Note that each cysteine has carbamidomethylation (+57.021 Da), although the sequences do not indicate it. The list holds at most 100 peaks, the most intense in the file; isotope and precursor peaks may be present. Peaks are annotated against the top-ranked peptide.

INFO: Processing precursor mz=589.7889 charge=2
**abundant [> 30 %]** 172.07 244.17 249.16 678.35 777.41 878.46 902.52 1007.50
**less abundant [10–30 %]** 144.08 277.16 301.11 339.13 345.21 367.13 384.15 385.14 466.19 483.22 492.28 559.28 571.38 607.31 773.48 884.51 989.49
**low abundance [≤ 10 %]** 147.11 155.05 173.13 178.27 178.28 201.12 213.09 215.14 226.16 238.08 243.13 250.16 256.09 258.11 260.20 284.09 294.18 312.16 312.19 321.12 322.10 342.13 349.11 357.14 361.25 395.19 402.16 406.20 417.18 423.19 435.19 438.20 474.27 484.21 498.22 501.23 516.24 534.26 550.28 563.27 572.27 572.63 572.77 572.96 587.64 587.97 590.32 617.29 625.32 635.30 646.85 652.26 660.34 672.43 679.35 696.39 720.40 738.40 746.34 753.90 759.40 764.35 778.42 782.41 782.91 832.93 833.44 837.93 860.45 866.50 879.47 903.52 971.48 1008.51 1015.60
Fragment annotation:
147.11 y1
244.17 y2
345.21 y3
492.28 y4
607.31 y5
678.35 y6
777.41 y7
878.46 y8
1007.50 y9
172.07 b1
301.11 b2
402.16 b3
501.23 b4
572.27 b5
226.16 y2-H2O
474.27 y4-H2O
660.34 y6-H2O
759.40 y7-H2O
860.45 y8-H2O
989.49 y9-H2O
284.09 b2-NH3
384.15 b3-H2O
385.14 b3-NH3
483.22 b4-H2O
484.21 b4-NH3
144.08 a1
173.13 internal-TV-CO
201.12 internal-TV
435.19 internal-ADFT
679.35 y6 isotope
778.42 y7 isotope
879.47 y8 isotope
1008.51 y9 isotope
Call: (carb)-QETVADFTPK (85%)
Modifications: carbamylation on the N-terminus
Calculated mass: 1177.5615 Da
Intensity explained: 51%
Backbone bonds with an ion: 9 of 9
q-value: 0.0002
Protein: Pre-mRNA-processing factor 40 homolog A (PRPF40A, O75400)
Observed mass: 1177.563 Da
Stretches of unproven order: none

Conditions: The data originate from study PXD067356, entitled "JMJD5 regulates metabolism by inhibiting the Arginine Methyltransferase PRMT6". Species listed for the study: Homo sapiens and Mus musculus. Conditions of this sample: genotype: JMJD5 wild type. The digestion used trypsin. Which instrument and fragmentation? Orbitrap Fusion Lumos and HCD.